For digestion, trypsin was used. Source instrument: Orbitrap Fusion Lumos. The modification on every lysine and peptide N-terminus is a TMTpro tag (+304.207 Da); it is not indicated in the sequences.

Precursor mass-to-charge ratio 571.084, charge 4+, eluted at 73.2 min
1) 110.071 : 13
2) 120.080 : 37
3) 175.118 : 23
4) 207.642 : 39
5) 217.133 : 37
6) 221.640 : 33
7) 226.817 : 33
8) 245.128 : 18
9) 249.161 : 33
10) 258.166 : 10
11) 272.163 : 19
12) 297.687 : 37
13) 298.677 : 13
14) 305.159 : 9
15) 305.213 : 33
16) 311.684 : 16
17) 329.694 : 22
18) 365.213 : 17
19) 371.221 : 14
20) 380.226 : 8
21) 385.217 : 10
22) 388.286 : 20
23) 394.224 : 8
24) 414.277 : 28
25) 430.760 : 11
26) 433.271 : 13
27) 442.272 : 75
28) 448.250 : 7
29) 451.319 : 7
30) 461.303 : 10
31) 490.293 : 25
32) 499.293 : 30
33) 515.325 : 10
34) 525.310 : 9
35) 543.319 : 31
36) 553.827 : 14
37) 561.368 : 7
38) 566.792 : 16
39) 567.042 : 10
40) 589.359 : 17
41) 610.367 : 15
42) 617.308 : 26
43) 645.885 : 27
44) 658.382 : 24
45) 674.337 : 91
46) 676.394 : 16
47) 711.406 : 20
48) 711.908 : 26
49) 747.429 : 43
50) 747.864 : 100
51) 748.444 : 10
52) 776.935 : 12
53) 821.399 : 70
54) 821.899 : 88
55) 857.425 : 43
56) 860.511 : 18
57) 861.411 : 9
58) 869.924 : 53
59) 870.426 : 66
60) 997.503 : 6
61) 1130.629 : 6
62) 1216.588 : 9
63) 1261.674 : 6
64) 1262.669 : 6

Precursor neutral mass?
In daltons, 2280.307, from (m/z − 1.00728) × 4.

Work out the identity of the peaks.
175.118 [y1 +R], 448.250 [y4 +TAT], 674.337 [y6 +PE], 553.827 [y7++ +K], 610.367 [y8++ +L], 645.885 [y9++ +A], 711.406 [y10++ +M], 433.271 [b1 +Q], 490.293 [b2 +G], 589.359 [b3 +V], 676.394 [b4 +S], 747.429 [b5 +A], 860.511 [b6 +L], 658.382 [b4-H2O], 561.368 [a3], 305.213 [tag ion], 711.908 [y10++ 13C]

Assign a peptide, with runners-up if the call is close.
QGVSALMALKPETATR - 99%

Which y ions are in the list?
y1, y4, y6, y7, y8, y9 and y10.

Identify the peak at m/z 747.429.
m/z 747.429: b5, the first 5 residues (QGVSA), charge 1+.

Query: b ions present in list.
b1, b2, b3, b4, b5 and b6.

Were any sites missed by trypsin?
Zero.